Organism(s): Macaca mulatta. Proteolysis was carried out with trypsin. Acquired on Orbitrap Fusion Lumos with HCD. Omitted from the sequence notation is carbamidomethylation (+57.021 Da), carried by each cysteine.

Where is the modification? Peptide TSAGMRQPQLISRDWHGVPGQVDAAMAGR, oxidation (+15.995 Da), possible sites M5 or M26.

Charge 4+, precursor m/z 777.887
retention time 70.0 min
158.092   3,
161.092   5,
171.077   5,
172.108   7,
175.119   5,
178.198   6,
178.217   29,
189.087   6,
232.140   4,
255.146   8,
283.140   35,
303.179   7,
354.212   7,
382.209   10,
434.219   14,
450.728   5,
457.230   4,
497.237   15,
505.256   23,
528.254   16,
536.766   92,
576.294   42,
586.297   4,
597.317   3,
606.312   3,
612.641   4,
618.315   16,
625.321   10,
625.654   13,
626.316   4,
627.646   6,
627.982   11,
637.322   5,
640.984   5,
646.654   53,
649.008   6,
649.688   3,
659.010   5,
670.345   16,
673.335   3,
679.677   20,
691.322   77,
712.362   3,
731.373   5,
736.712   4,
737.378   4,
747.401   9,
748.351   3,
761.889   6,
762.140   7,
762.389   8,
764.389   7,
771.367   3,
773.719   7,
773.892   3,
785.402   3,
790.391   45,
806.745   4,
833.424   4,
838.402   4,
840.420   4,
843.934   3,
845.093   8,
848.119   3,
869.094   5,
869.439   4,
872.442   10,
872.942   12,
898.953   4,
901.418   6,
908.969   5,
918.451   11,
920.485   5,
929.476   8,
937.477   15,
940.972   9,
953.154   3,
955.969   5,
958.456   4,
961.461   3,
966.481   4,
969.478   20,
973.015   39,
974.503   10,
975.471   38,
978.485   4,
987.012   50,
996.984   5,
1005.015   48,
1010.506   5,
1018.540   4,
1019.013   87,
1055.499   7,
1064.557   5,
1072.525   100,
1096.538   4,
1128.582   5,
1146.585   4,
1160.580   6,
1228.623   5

For y11(2+) at 536.766, b18(2+) at 1019.013 and y11 at 1072.525, M5 gives a match and placement on M26 gives none. The modified residue is M5: TSAGM[Oxidation]RQPQLISRDWHGVPGQVDAAMAGR.

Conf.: 0.99
Peak identities:
- 175.119: y1
- 232.140: y2
- 303.179: y3
- 434.219: y4
- 505.256: y5
- 576.294: y6
- 691.322: y7
- 790.391: y8
- 918.451: y9
- 975.471: y10
- 1072.525: y11
- 536.766: y11(2+)
- 586.297: y12(2+)
- 1228.623: y13
- 189.087: b2
- 748.351: b7
- 872.442: b15(2+)
- 940.972: b16(2+)
- 627.646: b16(3+)
- 969.478: b17(2+)
- 646.654: b17(3+)
- 1019.013: b18(2+)
- 679.677: b18(3+)
- 773.719: b21(3+)
- 806.745: b22(3+)
- 845.093: b23(3+)
- 158.092: y1-NH3
- 901.418: y9-NH3
- 450.728: y9-H2O(2+)
- 1055.499: y11-NH3
- 528.254: y11-NH3(2+)
- 171.077: b2-H2O
- 1010.506: b18-NH3(2+)
- 161.092: a2
- 761.889: parent-CH4SO(4+)
- 283.140: internal PGQ
- 382.209: internal VPGQ
- 497.237: internal PGQVD
- 627.982: b16(3+) 13C
- 762.140: parent-CH4SO(4+) 13C
- 762.389: parent-CH4SO(4+) 13C2
- 872.942: b15(2+) 13C